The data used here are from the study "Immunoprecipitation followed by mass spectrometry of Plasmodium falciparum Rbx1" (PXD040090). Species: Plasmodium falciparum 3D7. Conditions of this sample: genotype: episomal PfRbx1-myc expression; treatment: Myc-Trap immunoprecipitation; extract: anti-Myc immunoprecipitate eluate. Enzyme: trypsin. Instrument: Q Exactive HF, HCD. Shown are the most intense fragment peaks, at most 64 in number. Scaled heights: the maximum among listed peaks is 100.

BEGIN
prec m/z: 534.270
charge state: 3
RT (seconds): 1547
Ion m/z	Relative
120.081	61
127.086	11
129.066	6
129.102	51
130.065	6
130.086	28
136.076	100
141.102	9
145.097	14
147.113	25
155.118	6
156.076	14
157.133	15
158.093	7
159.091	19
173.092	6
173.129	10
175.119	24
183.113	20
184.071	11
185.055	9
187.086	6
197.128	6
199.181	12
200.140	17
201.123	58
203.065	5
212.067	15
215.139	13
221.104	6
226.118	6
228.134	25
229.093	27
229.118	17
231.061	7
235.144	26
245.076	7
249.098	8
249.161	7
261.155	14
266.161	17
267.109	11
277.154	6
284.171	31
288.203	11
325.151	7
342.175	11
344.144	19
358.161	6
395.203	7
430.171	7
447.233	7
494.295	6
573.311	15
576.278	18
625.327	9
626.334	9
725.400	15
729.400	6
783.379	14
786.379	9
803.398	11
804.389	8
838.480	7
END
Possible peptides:
1. IDDINNLNIYEHK (0.99)
Modifications: none; Molecular formula: C70H109N19O24; Calculated mass: 1599.7893 Da; Intensity explained: 41%; Protein match: High molecular weight rhoptry protein 2 (RhopH2, C0H571); Protein positions: 323-335; Precursor neutral mass: 1599.788 Da; Order not shown by the fragments: I1-D2, I4-L7, N8-I9, Y10-E11
Peak annotations:
129.102: y1-H2O+
130.086: y1-NH3+
136.076: immonium Y
147.113: y1+
201.123: a2+
229.118: b2+
266.161: y2-H2O+
284.171: y2+
342.175: internal-INN
344.144: b3+
395.203: y3-H2O+
430.171: internal-YEH
576.278: y4+
786.379: y6-NH3+
803.398: y6+